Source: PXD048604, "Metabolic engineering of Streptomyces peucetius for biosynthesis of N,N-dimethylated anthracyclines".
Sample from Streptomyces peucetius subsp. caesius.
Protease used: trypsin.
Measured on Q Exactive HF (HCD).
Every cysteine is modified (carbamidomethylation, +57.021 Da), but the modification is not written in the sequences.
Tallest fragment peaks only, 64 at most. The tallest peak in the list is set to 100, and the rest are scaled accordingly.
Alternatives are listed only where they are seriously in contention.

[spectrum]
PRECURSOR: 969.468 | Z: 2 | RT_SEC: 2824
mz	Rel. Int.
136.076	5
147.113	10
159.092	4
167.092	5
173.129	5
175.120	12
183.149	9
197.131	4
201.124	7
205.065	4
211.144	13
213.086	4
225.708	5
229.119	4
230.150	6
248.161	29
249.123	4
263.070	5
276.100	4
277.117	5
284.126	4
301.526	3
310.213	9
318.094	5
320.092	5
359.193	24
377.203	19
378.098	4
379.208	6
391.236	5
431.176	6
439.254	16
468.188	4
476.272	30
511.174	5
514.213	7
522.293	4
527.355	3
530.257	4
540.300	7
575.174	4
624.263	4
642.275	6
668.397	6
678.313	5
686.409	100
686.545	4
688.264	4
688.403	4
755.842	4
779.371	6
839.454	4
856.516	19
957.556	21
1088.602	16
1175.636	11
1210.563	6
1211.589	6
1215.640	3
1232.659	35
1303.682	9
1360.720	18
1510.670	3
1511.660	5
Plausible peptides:
1. LSDDM(+15.99)GAGSMTGLPIVETK	confident, 99%
Modifications: oxidation on M5
Monoisotopic mass: 1936.9122 Da
Intensity explained: 77%
Backbone bonds with an ion: 14 of 18
Protein match: ATP synthase subunit alpha (atpA, A0ABY6IC07)
Precursor neutral mass: 1936.921 Da
Order not fixed by the main ion series: L1-S2, G12-L13, P14-I15
Marked peaks: 147.11 y1 | 173.13 a2 | 183.15 internal LP-CO | 201.12 b2 | 205.07 internal M(+15.99)G | 211.14 internal LP | 229.12 internal VE | 230.15 y2-H2O | 248.16 y2 | 263.07 internal DM(+15.99) | 276.10 internal M(+15.99)GA | 310.21 internal PIV | 318.09 internal SDD | 320.09 internal DM(+15.99)G | 359.19 y3-H2O | 377.20 y3 | 378.10 internal DDM(+15.99) | 431.18 b4 | 439.25 internal PIVE | 476.27 y4 | 514.21 b5-CH4SO | 540.30 internal PIVET | 642.28 b7-CH4SO | 668.40 y6-H2O | 686.41 y6 | 688.26 b7-H2O | 856.52 y8 | 957.56 y9 | 1088.60 y10 | 1175.64 y11 | 1215.64 y12-NH3 | 1232.66 y12 | 1303.68 y13 | 1360.72 y14